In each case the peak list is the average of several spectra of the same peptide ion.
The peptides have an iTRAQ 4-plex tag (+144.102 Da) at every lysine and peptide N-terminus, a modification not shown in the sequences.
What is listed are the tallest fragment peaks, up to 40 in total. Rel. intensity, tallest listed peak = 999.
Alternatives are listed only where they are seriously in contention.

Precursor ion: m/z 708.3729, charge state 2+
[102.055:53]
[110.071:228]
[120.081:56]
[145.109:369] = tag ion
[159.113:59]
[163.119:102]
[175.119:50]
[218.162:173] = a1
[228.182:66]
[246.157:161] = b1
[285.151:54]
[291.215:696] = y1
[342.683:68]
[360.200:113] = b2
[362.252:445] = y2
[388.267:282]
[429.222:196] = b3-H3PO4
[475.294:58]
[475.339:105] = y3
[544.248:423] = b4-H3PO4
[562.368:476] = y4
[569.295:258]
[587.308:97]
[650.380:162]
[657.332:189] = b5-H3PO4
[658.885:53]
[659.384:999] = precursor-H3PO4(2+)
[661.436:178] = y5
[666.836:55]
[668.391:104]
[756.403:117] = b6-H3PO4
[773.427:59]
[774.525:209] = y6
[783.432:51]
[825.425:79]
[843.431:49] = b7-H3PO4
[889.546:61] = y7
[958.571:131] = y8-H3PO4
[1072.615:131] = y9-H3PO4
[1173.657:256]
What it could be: {"TNS[+79.9663]DLVSLAK": 0.99}
Modified residues: phosphorylation on S3 | Theoretical neutral mass: 1414.7312 Da | Intensity explained: 70% | Residues whose order the peaks leave open: none

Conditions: In terms of species, the sample is from Mus musculus. Ion dissociation was performed by HCD.